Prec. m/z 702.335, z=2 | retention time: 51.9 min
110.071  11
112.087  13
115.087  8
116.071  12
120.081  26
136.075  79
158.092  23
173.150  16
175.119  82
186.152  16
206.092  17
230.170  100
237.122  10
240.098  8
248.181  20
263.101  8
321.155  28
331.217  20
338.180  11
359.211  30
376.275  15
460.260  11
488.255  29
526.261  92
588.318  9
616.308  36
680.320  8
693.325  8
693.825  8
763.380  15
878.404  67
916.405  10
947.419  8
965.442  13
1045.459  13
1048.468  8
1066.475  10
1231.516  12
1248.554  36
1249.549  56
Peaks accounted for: whole tag (230.17); y4 (526.26); y1 (175.12); Imm-Y (136.08); b5 (878.40); b3 (616.31); b1 (359.21); b2 (488.26); y2-NH3 (321.16); Imm-F (120.08); y1-NH3 (158.09); a1 (331.22); b4 (763.38); b6 (965.44); y8 (1045.46); Imm-R-NH3 (112.09); a2 (460.26); y2 (338.18); b7 (1066.48); y7 (916.41); a3 (588.32); b7-H2O (1048.47); precursor-NH3^2+ (693.83); b6-H2O (947.42); precursor-H2O^2+ (693.33); int(FN[Deamidated]) (263.10)
Plausible peptides:
1. [TMT6plex]-EEQFN[Deamidated]STYR	0.99
Formula: C58[13C]4H91N14[15N]O22
Share of listed intensity explained: 76%
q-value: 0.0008
Neutral mass: 1402.655 Da

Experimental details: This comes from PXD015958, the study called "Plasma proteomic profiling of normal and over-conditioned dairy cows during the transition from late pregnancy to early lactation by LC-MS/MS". The sample was taken from Bos taurus. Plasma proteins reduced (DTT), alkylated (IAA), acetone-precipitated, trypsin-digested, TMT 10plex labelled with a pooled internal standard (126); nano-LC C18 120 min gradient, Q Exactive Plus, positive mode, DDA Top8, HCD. Experimental condition: strain: Holstein; material: blood plasma. Protein digestion was performed with trypsin. Instrument used: Q Exactive Plus.